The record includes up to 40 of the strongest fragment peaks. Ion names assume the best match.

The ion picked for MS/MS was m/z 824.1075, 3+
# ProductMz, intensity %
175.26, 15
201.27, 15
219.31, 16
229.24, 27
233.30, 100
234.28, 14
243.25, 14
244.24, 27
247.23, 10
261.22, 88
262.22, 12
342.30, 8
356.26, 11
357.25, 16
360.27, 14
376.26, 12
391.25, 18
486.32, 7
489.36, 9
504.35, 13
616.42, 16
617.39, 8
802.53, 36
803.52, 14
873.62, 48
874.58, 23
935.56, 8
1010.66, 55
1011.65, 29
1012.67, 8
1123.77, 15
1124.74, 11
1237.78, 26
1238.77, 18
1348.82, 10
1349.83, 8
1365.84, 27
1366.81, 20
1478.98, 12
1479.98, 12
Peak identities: 175.26 = y1 +R, 201.27 = y3 2+ +II, 616.42 = y5 +NT, 802.53 = y7 +GE, 873.62 = y8 +A, 1010.66 = y9 +H, 1123.77 = y10 +L, 1237.78 = y11 +N, 1365.84 = y12 +Q, 1478.98 = y13 +I, 261.22 = b2 +LF, 360.27 = b3 +V, 489.36 = b4 +E, 1348.82 = y12-NH3, 243.25 = b2-H2O, 244.24 = b2-NH3, 342.30 = b3-H2O, 233.30 = a2, 803.52 = y7 isotope, 874.58 = y8 isotope, 1011.65 = y9 isotope, 1124.74 = y10 isotope, 1238.77 = y11 isotope, 1349.83 = y12-NH3 isotope, 1366.81 = y12 isotope, 1479.98 = y13 isotope
Assignment: LFVELDQFIQNLHAGENTIIR
Estimated confidence: 99%
Elemental formula: C112H176N30O33
Calculated monoisotopic mass: 2469.3016 Da
Intensity explained: 79%
Backbone bonds with an ion: 13 of 20
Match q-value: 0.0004
Neutral mass: 2469.301 Da
Termini: one end was not made by the enzyme
Residues whose order the peaks leave open: L1-F2, L5-F8, G15-E16, N17-T18

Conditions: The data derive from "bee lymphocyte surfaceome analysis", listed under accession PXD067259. Origin (species): Apis mellifera. Conditions of this sample: material: hemocytes; extract: cell-surface tryptic shaving peptides. Proteins were digested with trypsin. Fragmentation was carried out by HCD, with Orbitrap Exploris 240 as the instrument. Fragments were measured at unit resolution, so match them within 0.5 m/z.